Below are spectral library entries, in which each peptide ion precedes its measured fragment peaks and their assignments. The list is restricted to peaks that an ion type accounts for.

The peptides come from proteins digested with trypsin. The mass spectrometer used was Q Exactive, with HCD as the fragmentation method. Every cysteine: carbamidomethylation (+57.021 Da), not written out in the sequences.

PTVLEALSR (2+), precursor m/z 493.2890
70.0660:999 = imm P
72.0816:680 = imm V
74.0609:74 = imm T
84.0452:101 = imm E-H2O
86.0971:916 = imm L/I
171.1128:296 = a2
173.1287:248 = int TV-CO
175.1190:256 = y1
181.0972:217 = b2-H2O
183.1129:272 = int TV-H2O
199.1077:291 = b2
201.1234:144 = int TV
280.1653:160 = b3-H2O
298.1755:115 = b3
446.2755:122 = y4
575.3156:220 = y5
688.3997:345 = y6
787.4667:340 = y7
888.5129:236 = y8
Posterior probability: 99%

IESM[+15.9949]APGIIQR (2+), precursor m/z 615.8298
86.0971:496 = imm L/I
175.1189:177 = y1
215.1392:282 = a2
235.0746:181 = int SM[+15.9949]
243.1340:236 = b2
303.1772:68 = y2
306.1118:141 = int SM[+15.9949]A
312.1549:55 = b3-H2O
330.1668:109 = b3
342.2137:108 = y6²⁺
416.2621:120 = y3
435.1541:55 = int ESM[+15.9949]A
583.8301:86 = precursor-CH4SO²⁺
607.3176:72 = precursor-NH3²⁺
683.4202:999 = y6
754.4574:334 = y7
901.4990:57 = y8
924.5259:118 = y9-CH4SO
988.5237:265 = y9
Posterior probability: 99%